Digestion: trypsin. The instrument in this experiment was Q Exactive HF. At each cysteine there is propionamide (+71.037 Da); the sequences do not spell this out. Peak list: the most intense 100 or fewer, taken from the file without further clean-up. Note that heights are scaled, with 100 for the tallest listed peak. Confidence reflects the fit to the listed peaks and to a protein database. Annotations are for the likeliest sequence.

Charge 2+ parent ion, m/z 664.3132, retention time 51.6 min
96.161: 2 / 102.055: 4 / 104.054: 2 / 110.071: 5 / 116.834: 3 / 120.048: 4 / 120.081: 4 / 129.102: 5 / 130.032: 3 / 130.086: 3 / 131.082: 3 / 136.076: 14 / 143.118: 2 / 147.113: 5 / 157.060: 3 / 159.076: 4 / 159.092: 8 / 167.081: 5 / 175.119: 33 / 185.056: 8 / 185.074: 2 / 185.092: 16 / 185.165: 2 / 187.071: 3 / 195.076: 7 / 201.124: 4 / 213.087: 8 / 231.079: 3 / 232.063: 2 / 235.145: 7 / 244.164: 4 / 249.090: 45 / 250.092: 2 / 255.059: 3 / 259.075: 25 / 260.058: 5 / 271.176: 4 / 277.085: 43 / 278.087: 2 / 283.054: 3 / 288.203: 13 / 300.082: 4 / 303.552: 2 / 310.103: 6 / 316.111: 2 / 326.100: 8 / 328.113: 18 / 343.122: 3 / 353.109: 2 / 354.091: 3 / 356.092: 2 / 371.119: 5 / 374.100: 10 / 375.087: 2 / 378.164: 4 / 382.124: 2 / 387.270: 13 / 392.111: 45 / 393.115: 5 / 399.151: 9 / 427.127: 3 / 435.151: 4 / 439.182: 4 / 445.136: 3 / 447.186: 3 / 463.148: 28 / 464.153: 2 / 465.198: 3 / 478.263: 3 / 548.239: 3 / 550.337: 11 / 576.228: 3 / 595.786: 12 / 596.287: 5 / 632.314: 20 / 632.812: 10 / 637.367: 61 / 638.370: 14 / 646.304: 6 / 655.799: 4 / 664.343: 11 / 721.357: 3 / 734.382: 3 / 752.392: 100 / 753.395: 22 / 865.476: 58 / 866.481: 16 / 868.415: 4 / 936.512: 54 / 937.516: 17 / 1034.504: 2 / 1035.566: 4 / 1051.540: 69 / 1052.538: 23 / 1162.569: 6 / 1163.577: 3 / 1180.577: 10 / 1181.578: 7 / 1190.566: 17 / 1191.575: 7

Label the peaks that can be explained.
mz,ion
175.119,y_1 +R
288.203,y_2 +I
387.270,y_3 +V
550.337,y_4 +Y
637.367,y_5 +S
752.392,y_6 +D
865.476,y_7 +L
936.512,y_8 +A
1051.540,y_9 +D
1180.577,y_10 +E
277.085,b_2 +M(ox)E
392.111,b_3 +D
463.148,b_4 +A
576.228,b_5 +L
271.176,y_2-NH3
734.382,y_6-H2O
1034.504,y_9-NH3
1162.569,y_10-H2O
213.087,b_2-CH4SO
259.075,b_2-H2O
328.113,b_3-CH4SO
374.100,b_3-H2O
399.151,b_4-CH4SO
445.136,b_4-H2O
120.048,a_1
249.090,a_2
435.151,a_4
548.239,a_5
632.314,parent-CH4SO(2+)
655.799,parent-NH3(2+)
159.076,DA-CO internal
187.071,DA internal
316.111,EDA internal
465.198,DSYV internal
102.055,E immonium
104.054,M immonium
136.076,Y immonium
250.092,a_2+i
278.087,b_2+i
393.115,b_3+i
464.153,b_4+i
632.812,parent-CH4SO(2+)+i
638.370,y_5+i
753.395,y_6+i
866.481,y_7+i
937.516,y_8+i
1052.538,y_9+i
1163.577,y_10-H2O+i
1181.578,y_10+i

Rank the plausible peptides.
#1 M(ox)EDALDSYVIR - 99%

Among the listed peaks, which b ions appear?
b2, b3, b4 and b5.

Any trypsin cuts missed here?
Missed sites: 0.

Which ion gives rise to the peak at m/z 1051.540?
m/z 1051.540: y_9, the last 9 residues (DALDSYVIR), charge 1+.

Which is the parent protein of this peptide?
Propionyl-CoA carboxylase alpha chain, mitochondrial (PCCA, A0A3Q1LYL5), residues 466 to 476.